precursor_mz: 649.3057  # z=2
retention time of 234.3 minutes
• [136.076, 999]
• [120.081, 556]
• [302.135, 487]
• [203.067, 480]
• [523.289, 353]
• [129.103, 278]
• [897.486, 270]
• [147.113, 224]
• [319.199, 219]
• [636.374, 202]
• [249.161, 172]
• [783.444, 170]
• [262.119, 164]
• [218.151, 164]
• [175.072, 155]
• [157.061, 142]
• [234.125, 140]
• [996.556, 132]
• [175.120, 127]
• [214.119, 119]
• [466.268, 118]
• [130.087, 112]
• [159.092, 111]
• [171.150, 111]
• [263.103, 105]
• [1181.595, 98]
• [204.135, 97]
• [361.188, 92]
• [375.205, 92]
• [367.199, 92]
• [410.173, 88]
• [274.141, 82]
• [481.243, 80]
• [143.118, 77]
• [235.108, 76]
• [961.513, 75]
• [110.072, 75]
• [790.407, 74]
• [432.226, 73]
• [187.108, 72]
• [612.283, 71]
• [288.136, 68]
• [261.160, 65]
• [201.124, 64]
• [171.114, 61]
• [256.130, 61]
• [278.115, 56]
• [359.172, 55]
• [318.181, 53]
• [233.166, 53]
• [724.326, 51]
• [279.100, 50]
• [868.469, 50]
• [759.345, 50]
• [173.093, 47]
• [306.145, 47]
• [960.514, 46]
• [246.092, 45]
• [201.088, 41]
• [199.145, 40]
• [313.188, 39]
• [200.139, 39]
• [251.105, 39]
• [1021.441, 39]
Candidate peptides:
* IYDFFMNYGK (high)
Formula: C63H84N12O16S | Calculated monoisotopic mass: 1296.5849 Da | Mass error: +9.2 ppm | Intensity explained: 34% | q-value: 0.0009
Peak assignments:
y1+	147.11
y2+	204.14
y3+	367.20
y4+	481.24
y5+	612.28
y6+	759.35
y8+	1021.44
y1-H2O+	129.10
y1-NH3+	130.09
y2-NH3+	187.11
a2+	249.16
int. DFF	410.17
imm F	120.08
imm Y	136.08

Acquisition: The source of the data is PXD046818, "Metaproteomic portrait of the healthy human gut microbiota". Conditions of this sample: organism: human gut metagenome; material: feces; clinical group: healthy. Cleaved with trypsin. Fragmentation: HCD; instrument: orbitrap.